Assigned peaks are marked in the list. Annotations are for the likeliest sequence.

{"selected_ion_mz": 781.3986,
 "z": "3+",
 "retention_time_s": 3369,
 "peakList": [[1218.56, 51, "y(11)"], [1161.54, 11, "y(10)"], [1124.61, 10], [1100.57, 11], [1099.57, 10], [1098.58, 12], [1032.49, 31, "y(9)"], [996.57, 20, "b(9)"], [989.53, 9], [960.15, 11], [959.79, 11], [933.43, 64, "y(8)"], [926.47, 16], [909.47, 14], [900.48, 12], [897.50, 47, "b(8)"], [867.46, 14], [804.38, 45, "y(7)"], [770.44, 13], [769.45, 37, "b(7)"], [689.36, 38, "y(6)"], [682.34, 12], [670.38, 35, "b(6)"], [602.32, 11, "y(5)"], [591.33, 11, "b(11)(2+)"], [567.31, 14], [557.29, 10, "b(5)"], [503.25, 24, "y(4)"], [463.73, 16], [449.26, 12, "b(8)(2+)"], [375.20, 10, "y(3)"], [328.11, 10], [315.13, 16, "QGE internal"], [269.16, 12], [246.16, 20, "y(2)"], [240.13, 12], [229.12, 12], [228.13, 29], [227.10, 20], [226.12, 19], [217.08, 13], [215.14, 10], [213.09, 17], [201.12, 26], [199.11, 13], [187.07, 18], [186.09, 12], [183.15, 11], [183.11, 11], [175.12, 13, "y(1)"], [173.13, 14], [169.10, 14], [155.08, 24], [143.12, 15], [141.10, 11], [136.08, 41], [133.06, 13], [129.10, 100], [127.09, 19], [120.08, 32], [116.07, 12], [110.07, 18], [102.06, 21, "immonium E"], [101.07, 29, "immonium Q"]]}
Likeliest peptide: KLEADLVQVQGEVEDSVQEAR
Match probability: 0.99
Precursor mass error: -0.9 ppm
Matched intensity: 43%
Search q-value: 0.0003
Neutral mass: 2341.174 Da
Stretches of unproven order: K1-D5

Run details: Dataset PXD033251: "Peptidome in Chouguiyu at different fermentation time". The origin of the sample is Siniperca chuatsi. Sample details: material: fermented fish (Chouguiyu); treatment: spontaneous fermentation; time: 8 days fermentation; extract: peptide extract (0.01 M HCl, ethanol deproteinised). Digestion protocol: none (no protease). For these measurements the instrument was Q Exactive HF and fragmentation was done by HCD.